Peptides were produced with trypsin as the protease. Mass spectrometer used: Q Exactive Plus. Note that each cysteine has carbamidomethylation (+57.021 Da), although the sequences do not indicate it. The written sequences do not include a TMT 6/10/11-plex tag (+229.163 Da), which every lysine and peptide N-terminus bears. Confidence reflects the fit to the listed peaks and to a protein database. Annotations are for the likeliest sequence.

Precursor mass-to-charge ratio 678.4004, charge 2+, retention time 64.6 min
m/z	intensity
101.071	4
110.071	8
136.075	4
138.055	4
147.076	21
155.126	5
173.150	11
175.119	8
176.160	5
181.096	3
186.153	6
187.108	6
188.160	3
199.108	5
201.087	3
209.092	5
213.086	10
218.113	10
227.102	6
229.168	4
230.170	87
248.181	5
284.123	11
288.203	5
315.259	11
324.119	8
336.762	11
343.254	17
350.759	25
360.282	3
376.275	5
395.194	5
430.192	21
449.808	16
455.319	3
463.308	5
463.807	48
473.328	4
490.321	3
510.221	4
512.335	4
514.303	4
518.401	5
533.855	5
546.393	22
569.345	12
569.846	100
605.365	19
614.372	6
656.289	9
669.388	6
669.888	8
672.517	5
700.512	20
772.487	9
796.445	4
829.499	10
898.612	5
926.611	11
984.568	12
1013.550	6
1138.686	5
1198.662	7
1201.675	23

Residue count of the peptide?
8 amino acid residues.

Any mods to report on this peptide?
No, none to report.

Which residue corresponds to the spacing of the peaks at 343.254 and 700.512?
Observed 357.258, residue mass 357.258, matched to lysine (K) with a TMT 6/10/11-plex tag.

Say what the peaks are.
147.08 (y1 +Q); 218.11 (y2 +A); 430.19 (y4 +PD); 656.29 (y6 +PE); 1013.55 (y7 +K); 343.25 (b1 +L); 700.51 (b2 +K); 926.61 (b4 +PE); 463.81 (b4(2+)); 512.34 (b5(2+) +P); 1138.69 (b6 +D); 569.85 (b6(2+)); 605.37 (b7(2+) +A); 201.09 (y2-17); 315.26 (a1); 672.52 (a2); 898.61 (a4); 669.39 (prec-18(2+)); 669.89 (prec-17(2+)); 199.11 (internal PE-28); 209.09 (internal PE-18); 213.09 (internal PD); 227.10 (internal PE); 284.12 (internal PDA); 455.32 (internal KP); 510.22 (internal PEPDA); 101.07 (imm Q); 230.17 (whole tag)

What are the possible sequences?
LKPEPDAQ, 98%

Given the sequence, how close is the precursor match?
Calculation gives m/z 678.4004, hence an error of 0.0 ppm.

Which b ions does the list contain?
b1, b2, b4, b5, b6 and b7.